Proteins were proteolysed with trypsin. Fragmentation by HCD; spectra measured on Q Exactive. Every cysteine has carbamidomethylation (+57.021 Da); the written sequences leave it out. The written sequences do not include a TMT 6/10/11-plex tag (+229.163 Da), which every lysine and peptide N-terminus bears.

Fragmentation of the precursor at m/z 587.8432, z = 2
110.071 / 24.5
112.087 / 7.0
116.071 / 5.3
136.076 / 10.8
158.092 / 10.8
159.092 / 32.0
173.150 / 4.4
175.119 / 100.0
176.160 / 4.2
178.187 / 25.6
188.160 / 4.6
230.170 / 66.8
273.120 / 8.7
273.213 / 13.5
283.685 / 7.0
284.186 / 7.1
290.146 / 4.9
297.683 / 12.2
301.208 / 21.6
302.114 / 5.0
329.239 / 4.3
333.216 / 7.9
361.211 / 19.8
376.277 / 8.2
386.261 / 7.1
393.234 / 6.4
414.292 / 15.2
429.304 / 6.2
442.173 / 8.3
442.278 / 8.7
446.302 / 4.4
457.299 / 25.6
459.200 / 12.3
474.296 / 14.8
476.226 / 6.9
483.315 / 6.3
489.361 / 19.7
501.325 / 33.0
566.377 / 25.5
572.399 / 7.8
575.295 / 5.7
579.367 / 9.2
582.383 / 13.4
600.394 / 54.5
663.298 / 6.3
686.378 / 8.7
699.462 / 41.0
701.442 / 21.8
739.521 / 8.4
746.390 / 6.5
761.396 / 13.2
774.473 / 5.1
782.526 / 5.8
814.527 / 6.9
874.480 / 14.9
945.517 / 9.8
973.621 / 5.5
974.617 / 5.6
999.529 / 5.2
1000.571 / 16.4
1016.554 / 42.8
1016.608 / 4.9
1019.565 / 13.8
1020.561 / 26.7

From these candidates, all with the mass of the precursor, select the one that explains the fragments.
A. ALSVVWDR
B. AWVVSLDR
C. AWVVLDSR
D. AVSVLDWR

ALSVVWDR, choice A.

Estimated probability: 0.99
Peak assignments: imm(R-NH3) 112.087, y1-NH3 158.092, imm(W) 159.092, y1 175.119, intact tag 230.170, y2-NH3 273.120, a1 273.213, y2 290.146, b1 301.208, internal WD 302.114, b2 414.292, y3-NH3 459.200, y3 476.226, b3-H2O 483.315, b3 501.325, a4 572.399, y4 575.295, b4-H2O 582.383, b4 600.394, b5 699.462, y6 761.396, y7 874.480, b7 1000.571